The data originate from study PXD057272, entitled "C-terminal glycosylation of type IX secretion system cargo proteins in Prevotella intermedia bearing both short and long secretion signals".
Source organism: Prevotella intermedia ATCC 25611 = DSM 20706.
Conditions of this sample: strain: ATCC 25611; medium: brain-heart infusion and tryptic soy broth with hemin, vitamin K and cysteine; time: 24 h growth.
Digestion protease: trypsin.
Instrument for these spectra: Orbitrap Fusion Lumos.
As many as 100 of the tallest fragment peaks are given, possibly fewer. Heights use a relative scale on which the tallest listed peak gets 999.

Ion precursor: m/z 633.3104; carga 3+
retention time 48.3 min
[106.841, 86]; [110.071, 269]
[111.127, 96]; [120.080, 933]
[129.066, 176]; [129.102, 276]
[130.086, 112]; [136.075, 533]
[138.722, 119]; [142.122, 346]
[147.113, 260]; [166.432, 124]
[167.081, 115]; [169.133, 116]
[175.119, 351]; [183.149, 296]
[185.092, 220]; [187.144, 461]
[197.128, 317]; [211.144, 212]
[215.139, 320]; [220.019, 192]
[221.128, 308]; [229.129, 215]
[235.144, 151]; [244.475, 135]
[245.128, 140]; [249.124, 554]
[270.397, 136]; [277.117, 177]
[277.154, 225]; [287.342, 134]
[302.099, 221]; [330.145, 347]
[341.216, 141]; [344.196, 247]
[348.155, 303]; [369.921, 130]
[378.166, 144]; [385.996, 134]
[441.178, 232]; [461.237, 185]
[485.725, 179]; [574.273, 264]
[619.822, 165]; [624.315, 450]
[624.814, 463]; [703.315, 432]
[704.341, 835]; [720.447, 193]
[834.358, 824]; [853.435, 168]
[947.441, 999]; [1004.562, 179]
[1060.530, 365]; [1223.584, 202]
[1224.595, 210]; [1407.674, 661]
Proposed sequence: LTFEPSYILMEHFDR
Estimated confidence: 0.99
Formula: C88H128N20O25S
Precursor mass error: +0.7 ppm
Matched intensity: 64%
Precursor neutral mass: 1896.909 Da
Order not fixed by the main ion series: L1-T2, F3-E4, P5-S6, H12-D14
Peak assignments: 175.12 y1; 574.27 y4; 703.32 y5; 834.36 y6; 947.44 y7; 1060.53 y8; 1223.58 y9; 1407.67 y11; 704.34 y11^2; 215.14 b2; 197.13 b2-H2O; 344.20 b3-H2O; 187.14 a2; 167.08 PS-H2O internal; 185.09 PS internal; 221.13 TF-CO internal; 249.12 TF internal; 277.12 FE internal; 277.15 YI internal; 330.15 PSY-H2O internal; 348.16 PSY internal; 378.17 TFE internal; 461.24 PSYI internal; 110.07 imm(H); 120.08 imm(F); 136.08 imm(Y); 1224.60 y9 iso1